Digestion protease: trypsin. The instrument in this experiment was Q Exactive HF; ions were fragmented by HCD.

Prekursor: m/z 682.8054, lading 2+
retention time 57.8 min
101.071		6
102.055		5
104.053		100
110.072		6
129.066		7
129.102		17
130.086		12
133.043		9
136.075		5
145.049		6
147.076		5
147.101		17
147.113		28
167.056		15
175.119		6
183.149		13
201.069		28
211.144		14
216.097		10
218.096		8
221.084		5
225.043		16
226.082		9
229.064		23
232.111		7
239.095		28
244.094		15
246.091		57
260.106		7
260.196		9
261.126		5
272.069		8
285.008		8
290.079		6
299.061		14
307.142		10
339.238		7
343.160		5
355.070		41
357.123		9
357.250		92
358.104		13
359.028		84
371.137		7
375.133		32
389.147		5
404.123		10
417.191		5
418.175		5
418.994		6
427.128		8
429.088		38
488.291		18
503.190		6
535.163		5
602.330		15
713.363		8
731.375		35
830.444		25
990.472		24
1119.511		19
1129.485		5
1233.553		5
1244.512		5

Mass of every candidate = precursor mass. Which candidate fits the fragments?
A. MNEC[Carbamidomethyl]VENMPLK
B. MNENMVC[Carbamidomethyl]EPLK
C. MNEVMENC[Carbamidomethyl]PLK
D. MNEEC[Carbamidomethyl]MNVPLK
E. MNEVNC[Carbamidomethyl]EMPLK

MNEC[Carbamidomethyl]VENMPLK, listed as A. How many b and y ions does each candidate match? 13 for A, 8 for B, 8 for C, 8 for D and 9 for E.

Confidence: 0.99
Matched peaks:
104.053: imm(M)
357.250: y3
246.091: b2
731.375: y6
375.133: b3
147.113: y1
830.444: y7
990.472: y8
229.064: b2-NH3
1119.511: y9
488.291: y4
129.102: y1-H2O
244.094: int. NE
602.330: y5
211.144: int. PL
358.104: b3-NH3
183.149: int. PL-CO
130.086: y1-NH3
404.123: int. NEC[Carbamidomethyl]
216.097: int. NE-CO
260.196: y2
357.123: b3-H2O
133.043: imm(C(cam))
226.082: int. NE-H2O
713.363: y6-H2O
218.096: a2
272.069: int. EC[Carbamidomethyl]-H2O
232.111: int. C[Carbamidomethyl]V-CO
371.137: int. EC[Carbamidomethyl]V-H2O
339.238: y3-H2O
260.106: int. C[Carbamidomethyl]V
503.190: int. NEC[Carbamidomethyl]V
290.079: int. EC[Carbamidomethyl]
389.147: int. EC[Carbamidomethyl]V
1233.553: y10
535.163: b4
343.160: int. VEN
102.055: imm(E)